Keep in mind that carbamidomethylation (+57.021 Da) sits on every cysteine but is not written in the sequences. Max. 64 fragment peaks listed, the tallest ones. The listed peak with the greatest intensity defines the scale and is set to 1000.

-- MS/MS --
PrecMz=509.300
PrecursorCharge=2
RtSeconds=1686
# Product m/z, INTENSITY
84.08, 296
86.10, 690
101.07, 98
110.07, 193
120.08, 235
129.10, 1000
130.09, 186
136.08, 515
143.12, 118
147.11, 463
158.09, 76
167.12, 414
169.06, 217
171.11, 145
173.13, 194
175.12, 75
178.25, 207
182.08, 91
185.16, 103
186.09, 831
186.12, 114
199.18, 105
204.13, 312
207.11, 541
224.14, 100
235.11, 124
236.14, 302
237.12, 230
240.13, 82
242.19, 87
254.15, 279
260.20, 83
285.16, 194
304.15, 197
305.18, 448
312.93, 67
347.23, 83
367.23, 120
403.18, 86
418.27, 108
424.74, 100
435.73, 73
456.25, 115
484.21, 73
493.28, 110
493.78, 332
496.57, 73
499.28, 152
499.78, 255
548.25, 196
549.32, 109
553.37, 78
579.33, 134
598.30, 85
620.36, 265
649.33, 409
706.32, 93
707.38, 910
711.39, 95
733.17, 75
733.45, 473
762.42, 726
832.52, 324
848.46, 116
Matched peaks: y1 147.11, y2 260.20, y3 347.23, y5 549.32, y6 620.36, y7 733.45, y8 832.52, b2 186.09, b3 285.16, y1-H2O 129.10, y1-NH3 130.09, y2-H2O 242.19, b2-NH3 169.06, a2 158.09, imm(K-NH3) 84.08, imm(L/I) 86.10, imm(Q) 101.07
Proposed peptide: GQVLATTSIK, near certain, 99%
Mods: none; Molecular formula: C44H80N12O15; Theoretical neutral mass: 1016.5866 Da; Cleavages seen: 7 of 9; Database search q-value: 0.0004; Observed mass: 1016.585 Da

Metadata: Sample origin: Prevotella intermedia ATCC 25611 = DSM 20706. The sample: strain: ATCC 25611. Digestion enzyme: trypsin. Run on Orbitrap Fusion Lumos.